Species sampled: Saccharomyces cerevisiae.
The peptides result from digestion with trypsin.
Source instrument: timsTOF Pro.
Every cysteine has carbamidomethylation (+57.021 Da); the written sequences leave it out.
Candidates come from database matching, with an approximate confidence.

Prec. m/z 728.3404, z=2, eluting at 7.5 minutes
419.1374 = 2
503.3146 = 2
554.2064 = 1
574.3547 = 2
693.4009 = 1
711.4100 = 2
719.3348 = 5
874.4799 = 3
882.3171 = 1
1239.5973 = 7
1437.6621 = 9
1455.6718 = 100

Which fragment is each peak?
1455.6718 (precursor); 1239.5973 (y10); 719.3348 (precursor-H2O^2); 874.4799 (y7); 711.4100 (y6); 574.3547 (y5); 419.1374 (b4); 503.3146 (y4); 693.4009 (y6-H2O); 882.3171 (b7)

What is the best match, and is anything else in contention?
SESDYYHAEVKK
ID confidence: near certain

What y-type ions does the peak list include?
y4, y5, y6, y7 and y10.

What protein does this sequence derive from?
Protein CCC1 (CCC1, P47818), residues 156 to 167.